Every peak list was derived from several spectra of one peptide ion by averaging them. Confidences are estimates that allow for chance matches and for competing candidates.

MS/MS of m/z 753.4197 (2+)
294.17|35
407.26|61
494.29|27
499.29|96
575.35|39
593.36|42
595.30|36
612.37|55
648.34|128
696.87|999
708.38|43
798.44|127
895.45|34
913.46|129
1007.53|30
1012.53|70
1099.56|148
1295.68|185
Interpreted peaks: y4+ at 499.29, y5+ at 612.37, y7+ at 798.44, y8+ at 913.46, y9+ at 1012.53, y10+ at 1099.56, y12+ at 1295.68, y12++ at 648.34, y13++ at 696.87, b4+ at 407.26, b5+ at 494.29, b6+ at 593.36, b7+ at 708.38, b10+ at 1007.53, y8-H2O+ at 895.45, b6-H2O+ at 575.35, int PPV at 294.17, int PPVSVD at 595.30
Proposed sequence: LPPVSVDGEIPNLR
Reliability: almost certain
Molecular formula: C67H112N18O21
Calculated mass: 1504.8249 Da
Explained intensity: 100%
Cleavages seen: 8 of 13
Order not fixed by the main ion series: P3-V4, G8-E9, P11-R14

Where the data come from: Taxonomy: Zea mays. Fragmentation = CID.